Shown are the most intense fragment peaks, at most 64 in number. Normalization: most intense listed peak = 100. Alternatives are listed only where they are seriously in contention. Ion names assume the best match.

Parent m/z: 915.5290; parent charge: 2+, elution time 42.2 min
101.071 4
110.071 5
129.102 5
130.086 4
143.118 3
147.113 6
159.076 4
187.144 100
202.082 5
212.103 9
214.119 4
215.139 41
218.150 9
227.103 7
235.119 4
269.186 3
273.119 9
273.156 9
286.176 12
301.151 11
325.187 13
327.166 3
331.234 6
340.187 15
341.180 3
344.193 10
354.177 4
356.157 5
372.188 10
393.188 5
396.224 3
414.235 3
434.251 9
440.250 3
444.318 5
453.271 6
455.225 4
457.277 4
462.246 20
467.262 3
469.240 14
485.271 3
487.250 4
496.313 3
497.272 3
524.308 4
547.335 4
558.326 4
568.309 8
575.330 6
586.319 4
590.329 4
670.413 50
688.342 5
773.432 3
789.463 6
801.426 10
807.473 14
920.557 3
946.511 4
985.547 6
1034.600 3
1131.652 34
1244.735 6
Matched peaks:
147.113  y1
218.150  y2
331.234  y3
444.318  y4
670.413  y6
807.473  y7
920.557  y8
1034.600  y9
1131.652  y10
1244.735  y11
215.139  b2
286.176  b3
487.250  b6
586.319  b7
129.102  y1-H2O
130.086  y1-NH3
789.463  y7-H2O
469.240  b6-H2O
568.309  b7-H2O
187.144  a2
558.326  a7
159.076  int. AS
202.082  int. SGG
212.103  int. PN
214.119  int. GGV
227.103  int. PE
235.119  int. HP
273.119  int. ASGG
301.151  int. SGGV
325.187  int. LPN
340.187  int. PEL
453.271  int. PELL
462.246  int. PNIH
524.308  int. PELLA
688.342  int. PNIHPE
110.071  imm H
Call: TIASGGVLPNIHPELLAK
Reliability: near certain, 99%
Modifications: none
Calculated monoisotopic mass: 1829.0411 Da
Protein's organism: Homo sapiens
Precursor neutral mass: 1829.043 Da

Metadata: The sample was prepared from Homo sapiens. Recorded for this sample: clinical group: histologically normal; time: adult; material: monocytes; extract: basic reversed-phase peptide fractionation; method: basic reversed-phase fractionation, LTQ Orbitrap Velos; fraction: 01. Tandem mass spectra were obtained by HCD.